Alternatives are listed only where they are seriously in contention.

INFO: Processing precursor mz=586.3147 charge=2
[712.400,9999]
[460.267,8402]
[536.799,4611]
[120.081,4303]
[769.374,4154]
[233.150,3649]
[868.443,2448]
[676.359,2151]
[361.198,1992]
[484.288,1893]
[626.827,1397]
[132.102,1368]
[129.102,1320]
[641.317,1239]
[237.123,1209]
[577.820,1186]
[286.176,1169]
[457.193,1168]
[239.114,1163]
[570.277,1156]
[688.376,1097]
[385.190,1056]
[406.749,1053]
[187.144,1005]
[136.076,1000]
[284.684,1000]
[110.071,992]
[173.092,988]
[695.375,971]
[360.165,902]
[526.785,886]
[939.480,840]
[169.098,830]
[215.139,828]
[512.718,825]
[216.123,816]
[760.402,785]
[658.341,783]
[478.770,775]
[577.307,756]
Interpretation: TPEEIAQVATI
Chance of being right: 0.99
Mods: none; Calculated mass: 1170.6132 Da; Error: +1.4 ppm; Matched intensity: 25%; Source protein: 60 kDa heat shock protein, mitochondrial (HSPD1, P10809); Species: Homo sapiens
Fragment assignments: y1 at 132.102, y2 at 233.150, b4 at 457.193, b5 at 570.277, b6 at 641.317, b7 at 769.374, b8 at 868.443, b9 at 939.480, y2-H2O at 215.139, y3-H2O at 286.176, precursor-H2O 2+ at 577.307
Likely interfering peptide: RLVDLDWRV (2+, m/z 586.33): y3 at 460.267, b4 at 484.288, y5 at 688.376, b6 at 712.400

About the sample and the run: Sample species: Homo sapiens. The sample: extract: HLA-I bound peptides (immunoprecipitation). No digest: the peptides were measured without adding a protease. For these measurements the instrument was Orbitrap Fusion Lumos and fragmentation was done by HCD.